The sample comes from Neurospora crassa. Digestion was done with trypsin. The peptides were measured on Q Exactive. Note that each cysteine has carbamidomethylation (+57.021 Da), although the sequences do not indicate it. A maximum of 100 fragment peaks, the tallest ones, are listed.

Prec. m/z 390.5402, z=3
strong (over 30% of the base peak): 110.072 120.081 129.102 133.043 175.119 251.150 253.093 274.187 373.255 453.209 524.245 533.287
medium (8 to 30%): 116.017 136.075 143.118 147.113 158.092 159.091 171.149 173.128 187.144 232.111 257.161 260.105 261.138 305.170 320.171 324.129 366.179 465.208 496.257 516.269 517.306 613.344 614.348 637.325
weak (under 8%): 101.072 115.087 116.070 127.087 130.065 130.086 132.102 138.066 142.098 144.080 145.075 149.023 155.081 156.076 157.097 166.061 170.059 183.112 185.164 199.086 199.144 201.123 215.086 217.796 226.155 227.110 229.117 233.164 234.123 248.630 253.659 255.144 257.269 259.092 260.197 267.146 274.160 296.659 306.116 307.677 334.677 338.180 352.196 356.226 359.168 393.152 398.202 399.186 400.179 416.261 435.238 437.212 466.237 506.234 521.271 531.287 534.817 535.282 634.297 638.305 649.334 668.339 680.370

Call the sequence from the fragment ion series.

Precursor neutral mass is 1168.599 Da (m/z 390.5402, charge state 3+).

Here is the y series, read from the C-terminus and starting from water plus a proton (19.018):
y1 175.119: +156.101 = R
y2 274.187: +99.068 = V
y3 373.255: +99.068 = V
y4 533.287: +160.032 = C(+57.02)
What remains between the final y ion and the whole peptide (MH+)? 636.32 = residues not identified by this step

b series, read from the N-terminus, beginning at a proton (1.007):
b2 201.123: +200.116 = a gap that may be L/I + S, or T + V (this step gives no order)
b3 338.180: +137.057 = H
b4 453.209: +115.029 = D
b5 524.245: +71.036 = A
b6 637.325: +113.080 = L/I

Sequence with mass gaps: (200.116 Da)HDALCVVR. L stands for leucine or isoleucine, which have the same mass.

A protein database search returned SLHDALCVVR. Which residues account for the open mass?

SL accounts for the 200.116 gap (calc. 200.116).
Total: 1168.602 Da calculated, 1168.599 Da from the precursor.

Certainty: 99%
Assigned peaks:
* 175.12 = y1
* 274.19 = y2
* 373.26 = y3
* 533.29 = y4
* 267.15 = y4²⁺
* 201.12 = b2
* 338.18 = b3
* 453.21 = b4
* 227.11 = b4²⁺
* 524.25 = b5
* 637.33 = b6
* 399.19 = b7²⁺
* 158.09 = y1-NH3
* 257.16 = y2-NH3
* 356.23 = y3-NH3
* 183.11 = b2-H2O
* 320.17 = b3-H2O
* 506.23 = b5-H2O
* 173.13 = a2
* 171.15 = internal VV-CO
* 199.14 = internal VV
* 232.11 = internal CV-CO
* 251.15 = internal LH
* 253.09 = internal HD
* 260.11 = internal CV
* 324.13 = internal HDA
* 366.18 = internal LHD
* 437.21 = internal LHDA
* 110.07 = imm(H)
* 133.04 = imm(C(cam))